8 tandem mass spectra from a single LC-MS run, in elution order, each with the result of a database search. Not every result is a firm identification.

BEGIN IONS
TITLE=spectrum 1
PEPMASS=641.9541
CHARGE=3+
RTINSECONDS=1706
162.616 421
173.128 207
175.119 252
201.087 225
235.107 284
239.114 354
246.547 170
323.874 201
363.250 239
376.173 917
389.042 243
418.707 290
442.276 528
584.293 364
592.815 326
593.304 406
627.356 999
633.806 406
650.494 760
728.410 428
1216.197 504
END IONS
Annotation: y1 +R = 175.119, y4 +PLG = 442.276, y6 +GQ = 627.356, y7 +T = 728.410, b2 +TH = 239.114, b3 +H = 376.173
Peptide call: THHPSPMS[+79.9663]PGSTGQPLGR (prob. 60%); alternatively THHPS[+79.9663]PMSPGSTGQPLGR (prob. 20%); alternatively THHPSPMSPGS[+79.9663]TGQPLGR (prob. 10%)
These differ only in where the modification sits.
Measured neutral mass: 1922.840 Da

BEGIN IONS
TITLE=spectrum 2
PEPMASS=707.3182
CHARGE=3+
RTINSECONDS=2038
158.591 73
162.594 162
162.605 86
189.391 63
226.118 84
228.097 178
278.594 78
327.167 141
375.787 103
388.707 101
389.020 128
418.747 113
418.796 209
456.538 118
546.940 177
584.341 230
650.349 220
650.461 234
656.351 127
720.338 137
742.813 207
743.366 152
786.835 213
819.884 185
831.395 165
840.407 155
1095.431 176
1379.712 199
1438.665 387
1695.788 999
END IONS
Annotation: y6 = 656.351, y7 +S = 743.366, y13 = 1438.665, y15++ +TV = 819.884, y16 +G = 1695.788, b3-H3PO4 = 228.097, b4-H3PO4 = 327.167
Peptide call: TGS[+79.9663]VGTVSDQEVHSIGHSSR (prob. 65%); alternatively T[+79.9663]GSVGTVSDQEVHSIGHSSR (prob. 20%); alternatively other (prob. 15%)
These differ only in where the modification sits.
Measured neutral mass: 2118.933 Da

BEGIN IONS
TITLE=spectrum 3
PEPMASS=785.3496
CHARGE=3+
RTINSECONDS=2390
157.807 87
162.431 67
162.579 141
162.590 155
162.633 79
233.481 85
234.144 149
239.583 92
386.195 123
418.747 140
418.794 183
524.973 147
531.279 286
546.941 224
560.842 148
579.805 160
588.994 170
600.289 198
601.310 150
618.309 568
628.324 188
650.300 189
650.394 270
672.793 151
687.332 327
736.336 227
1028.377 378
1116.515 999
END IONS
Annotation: y2 +SK = 234.144, y5 +PAE = 531.279, b6 = 618.309, b11 = 1116.515, y7-H3PO4 = 687.332
Peptide call: KADTTTPTANDPLNESS[+79.9663]PAESK (prob. 90%)
Explained intensity: 38%
Measured neutral mass: 2353.027 Da

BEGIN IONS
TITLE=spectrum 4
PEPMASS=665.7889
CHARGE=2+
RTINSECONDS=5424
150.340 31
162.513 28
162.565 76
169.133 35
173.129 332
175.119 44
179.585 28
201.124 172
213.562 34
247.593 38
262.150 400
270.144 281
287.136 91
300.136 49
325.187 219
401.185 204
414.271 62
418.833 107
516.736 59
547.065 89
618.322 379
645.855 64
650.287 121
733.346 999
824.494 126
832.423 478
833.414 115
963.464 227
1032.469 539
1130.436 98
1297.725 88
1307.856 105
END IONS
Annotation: y1 +R = 175.119, y2 +S = 262.150, y5 +LQD = 618.322, y6 +D = 733.346, y7 +V = 832.423, y8 +M = 963.464, y9 +S[+79.9663] = 1130.436, b2 +SL = 201.124, y9-H3PO4 = 1032.469, y9-H3PO4++ = 516.736, b3-H3PO4 = 270.144, b4-H3PO4 = 401.185, a2 = 173.129
Peptide call: SLS[+79.9663]MVDLQDSR (prob. 99%)
Explained intensity: 74%
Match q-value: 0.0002
Measured neutral mass: 1329.563 Da

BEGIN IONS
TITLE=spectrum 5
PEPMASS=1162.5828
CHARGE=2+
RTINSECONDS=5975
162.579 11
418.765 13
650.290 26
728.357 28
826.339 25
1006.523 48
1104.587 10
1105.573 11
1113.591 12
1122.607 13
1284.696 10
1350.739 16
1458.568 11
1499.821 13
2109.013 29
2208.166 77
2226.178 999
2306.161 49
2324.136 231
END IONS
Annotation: y6 = 826.339, y6-H3PO4 = 728.357, y12-H3PO4 = 1350.739, y18-H3PO4++ = 1006.523, p-H3PO4++ = 1113.591
Peptide call: LTPGHELQPLALIDARPC[+57.0215]S[+79.9663]R (prob. 60%); alternatively other (prob. 40%)
Measured neutral mass: 2323.151 Da

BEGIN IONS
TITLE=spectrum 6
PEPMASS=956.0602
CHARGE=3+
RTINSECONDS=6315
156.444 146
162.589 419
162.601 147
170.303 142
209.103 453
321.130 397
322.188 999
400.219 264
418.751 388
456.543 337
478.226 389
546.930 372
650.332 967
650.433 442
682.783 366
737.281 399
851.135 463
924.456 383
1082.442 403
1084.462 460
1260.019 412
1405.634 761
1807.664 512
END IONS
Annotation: y9 = 1082.442, b2 +AH = 209.103, b3 +L = 322.188, b13 = 1405.634, y4-H3PO4 = 400.219, y6-H2O = 737.281
Peptide call: AHLPPAPDFNTEDPDS[+79.9663]PMVQES[+79.9663]PSK (prob. 45%); alternatively AHLPPAPDFNTEDPDS[+79.9663]PMVQESPS[+79.9663]K (prob. 10%); alternatively other (prob. 45%)
These differ only in where the modification sits.
Measured neutral mass: 2865.159 Da

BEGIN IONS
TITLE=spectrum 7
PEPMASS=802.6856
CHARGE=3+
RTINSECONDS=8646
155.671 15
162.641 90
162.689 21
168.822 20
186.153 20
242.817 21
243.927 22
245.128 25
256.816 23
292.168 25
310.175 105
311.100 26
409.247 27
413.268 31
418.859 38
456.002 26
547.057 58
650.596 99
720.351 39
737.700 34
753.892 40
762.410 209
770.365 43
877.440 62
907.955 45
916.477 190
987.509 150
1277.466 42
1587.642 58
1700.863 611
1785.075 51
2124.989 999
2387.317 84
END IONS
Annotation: y2 +YK = 310.175, y3 +V = 409.247, y7 = 762.410, y8 +D = 877.440, y15 = 1700.863, y16++ +N = 907.955, y2-H2O = 292.168
Peptide call: IS[+79.9663]S[+79.9663]GSNPFLDITHDPNAAVYK (prob. 55%); alternatively IS[+79.9663]SGS[+79.9663]NPFLDITHDPNAAVYK (prob. 15%); alternatively ISS[+79.9663]GS[+79.9663]NPFLDITHDPNAAVYK (prob. 15%); alternatively other (prob. 15%)
These differ only in where the modification sits.
Measured neutral mass: 2405.035 Da

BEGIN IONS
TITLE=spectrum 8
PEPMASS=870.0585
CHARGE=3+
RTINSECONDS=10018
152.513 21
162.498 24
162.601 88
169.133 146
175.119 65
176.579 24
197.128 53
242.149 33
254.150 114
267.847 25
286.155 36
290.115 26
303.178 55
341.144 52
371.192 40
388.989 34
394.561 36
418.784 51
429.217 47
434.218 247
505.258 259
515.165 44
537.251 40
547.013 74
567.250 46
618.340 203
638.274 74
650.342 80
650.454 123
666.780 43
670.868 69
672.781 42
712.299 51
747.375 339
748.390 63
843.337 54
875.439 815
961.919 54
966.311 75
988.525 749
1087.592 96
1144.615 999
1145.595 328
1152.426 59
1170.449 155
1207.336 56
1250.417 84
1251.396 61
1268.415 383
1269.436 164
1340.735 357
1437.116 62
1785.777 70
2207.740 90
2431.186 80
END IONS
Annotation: y1 +R = 175.119, y2 +Q = 303.178, y3 +M = 434.218, y4 +A = 505.258, y5 +L = 618.340, y6 +E = 747.375, y7 +Q = 875.439, y8 +L = 988.525, y9 +V = 1087.592, y10 +G = 1144.615, y12 +PV = 1340.735, y12++ = 670.868, b9 = 966.311, y7-H2O++ = 429.217, b4-H3PO4 = 341.144, b7-H3PO4 = 638.274, b12-H3PO4 = 1170.449, b12-H2O = 1250.417, b12-NH3 = 1251.396, internal-PV-CO = 169.133, internal-PV = 197.128, internal-LQ = 242.149, internal-PVG = 254.150, internal-LQE = 371.192
Peptide call: DGVS[+79.9663]PEADDTSNPVGVLQELAMQR (prob. 99%)
Explained intensity: 69%
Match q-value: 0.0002
Measured neutral mass: 2607.154 Da

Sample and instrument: Sample: Carassius carassius. Peptides were generated by digestion with trypsin. Which instrument? Q Exactive.